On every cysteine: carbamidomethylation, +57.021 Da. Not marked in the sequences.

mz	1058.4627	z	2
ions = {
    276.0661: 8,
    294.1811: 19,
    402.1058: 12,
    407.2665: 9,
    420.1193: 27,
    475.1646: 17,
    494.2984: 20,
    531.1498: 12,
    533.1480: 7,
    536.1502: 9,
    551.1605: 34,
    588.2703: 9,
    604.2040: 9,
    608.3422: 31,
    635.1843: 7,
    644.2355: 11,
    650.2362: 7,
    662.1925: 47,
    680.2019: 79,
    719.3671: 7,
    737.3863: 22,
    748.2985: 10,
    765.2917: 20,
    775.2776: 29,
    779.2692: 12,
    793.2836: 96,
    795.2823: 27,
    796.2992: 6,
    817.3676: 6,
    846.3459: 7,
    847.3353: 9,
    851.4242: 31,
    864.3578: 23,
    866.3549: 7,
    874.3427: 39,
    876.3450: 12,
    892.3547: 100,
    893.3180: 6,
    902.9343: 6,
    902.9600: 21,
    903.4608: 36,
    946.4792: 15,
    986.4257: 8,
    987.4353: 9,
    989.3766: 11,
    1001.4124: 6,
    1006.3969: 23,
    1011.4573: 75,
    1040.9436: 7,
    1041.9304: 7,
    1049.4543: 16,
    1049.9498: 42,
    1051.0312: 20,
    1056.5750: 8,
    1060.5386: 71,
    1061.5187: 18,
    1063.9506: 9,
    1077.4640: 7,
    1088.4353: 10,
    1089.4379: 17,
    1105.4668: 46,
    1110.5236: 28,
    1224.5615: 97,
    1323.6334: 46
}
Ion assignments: {"294.1811": "y2", "407.2665": "y3", "494.2984": "y4", "608.3422": "y5", "737.3863": "y6", "851.4242": "y7", "1011.4573": "y8", "1110.5236": "y9", "1224.5615": "y10", "1323.6334": "y11", "986.4257": "y16++", "420.1193": "b4", "551.1605": "b5", "680.2019": "b6", "793.2836": "b7", "892.3547": "b8", "1006.3969": "b9", "1105.4668": "b10", "719.3671": "y6-H2O", "402.1058": "b4-H2O", "533.1480": "b5-H2O", "662.1925": "b6-H2O", "775.2776": "b7-H2O", "874.3427": "b8-H2O", "989.3766": "b9-NH3", "1088.4353": "b10-NH3", "765.2917": "a7", "864.3578": "a8", "1077.4640": "a10", "1049.4543": "prec-H2O++", "1049.9498": "prec-NH3++", "276.0661": "internal CD", "536.1502": "internal CDME"}
Peptide: GSCDMELVNVCNENSLFK (0.99)
Modifications: only the fixed ones
Elemental formula: C86H138N24O32S3
Monoisotopic mass: 2114.9071 Da
Mass error: +1.8 ppm
Explained intensity: 72%
Bonds covered: 14 of 17
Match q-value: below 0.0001
Precursor neutral mass: 2114.911 Da
Order not shown by the fragments: G1-S2, C3-D4, F17-K18

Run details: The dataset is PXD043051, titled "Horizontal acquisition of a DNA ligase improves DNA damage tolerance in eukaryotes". The sample was obtained from Adineta vaga. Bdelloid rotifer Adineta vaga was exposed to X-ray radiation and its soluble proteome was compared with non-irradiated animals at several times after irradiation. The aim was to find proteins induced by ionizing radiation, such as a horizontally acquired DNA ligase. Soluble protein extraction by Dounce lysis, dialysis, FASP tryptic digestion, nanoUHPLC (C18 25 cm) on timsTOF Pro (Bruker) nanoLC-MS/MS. Sample conditions: material: whole animal soluble protein extract. Proteins were subjected to digestion with trypsin. The instrument used was timsTOF Pro.